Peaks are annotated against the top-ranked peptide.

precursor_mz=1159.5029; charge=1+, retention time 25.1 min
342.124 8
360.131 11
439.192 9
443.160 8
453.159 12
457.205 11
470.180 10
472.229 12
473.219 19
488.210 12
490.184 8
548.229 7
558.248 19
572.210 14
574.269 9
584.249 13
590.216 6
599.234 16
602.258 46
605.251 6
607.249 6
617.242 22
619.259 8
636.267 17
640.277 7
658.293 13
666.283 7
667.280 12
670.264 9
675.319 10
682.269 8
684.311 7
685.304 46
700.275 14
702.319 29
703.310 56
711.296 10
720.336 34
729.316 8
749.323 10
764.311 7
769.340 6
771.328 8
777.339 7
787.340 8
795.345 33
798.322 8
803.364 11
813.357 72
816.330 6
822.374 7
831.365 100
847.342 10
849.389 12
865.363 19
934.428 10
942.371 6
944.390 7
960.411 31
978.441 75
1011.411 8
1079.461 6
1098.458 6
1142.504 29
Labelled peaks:
  342.124 TEE-H2O internal
  360.131 TEE internal
  439.192 y3-H2O
  457.205 y3
  473.219 b4
  558.248 y4
  574.269 a5
  584.249 b5-H2O
  602.258 b5
  670.264 y5-NH3
  675.319 a6
  685.304 b6-H2O
  703.310 b6
  798.322 y6-H2O
  803.364 a7
  813.357 b7-H2O
  816.330 y6
  831.365 b7
  960.411 b8-H2O
  978.441 b8
Best match: LTEEETQFY
Match confidence: 99%
Runners-up: none found
Chemical formula: C52H74N10O20 | Share of listed intensity explained: 53% | Backbone bonds with an ion: 6 of 8 | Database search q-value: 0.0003

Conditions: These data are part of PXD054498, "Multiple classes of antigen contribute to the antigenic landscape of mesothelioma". The sample was obtained from Homo sapiens. Conditions of this sample: material: pleural effusion cells; clinical group: epithelioid malignant pleural mesothelioma; extract: HLA class I peptides (W6/32 immunoprecipitation). Which protease was used? None; the peptides were measured undigested. Acquisition was done on Bruker Daltonics timsTOF series.